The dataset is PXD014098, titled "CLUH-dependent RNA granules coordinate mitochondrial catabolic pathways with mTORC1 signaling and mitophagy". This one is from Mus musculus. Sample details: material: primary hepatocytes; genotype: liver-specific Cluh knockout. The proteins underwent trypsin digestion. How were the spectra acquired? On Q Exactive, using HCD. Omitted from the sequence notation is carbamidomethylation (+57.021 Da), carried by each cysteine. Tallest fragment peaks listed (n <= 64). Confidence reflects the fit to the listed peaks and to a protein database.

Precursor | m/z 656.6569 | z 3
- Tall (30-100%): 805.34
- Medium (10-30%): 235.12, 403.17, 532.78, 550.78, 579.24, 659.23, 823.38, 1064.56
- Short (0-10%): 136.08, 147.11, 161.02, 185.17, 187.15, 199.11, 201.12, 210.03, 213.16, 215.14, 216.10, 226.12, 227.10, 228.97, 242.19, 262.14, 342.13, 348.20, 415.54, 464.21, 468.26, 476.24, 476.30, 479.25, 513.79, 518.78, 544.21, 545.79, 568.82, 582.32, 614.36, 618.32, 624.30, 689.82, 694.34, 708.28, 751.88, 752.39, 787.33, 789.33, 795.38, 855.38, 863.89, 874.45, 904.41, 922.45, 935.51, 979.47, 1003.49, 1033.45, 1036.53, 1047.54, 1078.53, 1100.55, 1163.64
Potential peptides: {"IKPHLMSQEVPEDW(+15.99)DK": "90%"}
Mods: oxidation on W14
Elemental formula: C87H134N22O28S
Cleavages seen: 10 of 15
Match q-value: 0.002
Ion assignments:
* 147.11 = y1
* 262.14 = y2
* 464.21 = y3
* 579.24 = y4
* 708.28 = y5
* 805.34 = y6
* 403.17 = y6++
* 904.41 = y7
* 1033.45 = y8
* 863.89 = y14++
* 242.19 = b2
* 476.30 = b4
* 935.51 = b8
* 468.26 = b8++
* 1064.56 = b9
* 532.78 = b9++
* 1163.64 = b10
* 582.32 = b10++
* 787.33 = y6-H2O
* 855.38 = y14-NH3++
* 1047.54 = b9-NH3
* 199.11 = internal PE-CO
* 216.10 = internal SQ
* 227.10 = internal PE
* 235.12 = internal PH
* 342.13 = internal PED
* 348.20 = internal PHL
* 479.25 = internal PHLM
* 544.21 = internal PEDW(+15.99)
* 659.23 = internal PEDW(+15.99)D
* 694.34 = internal PHLMSQ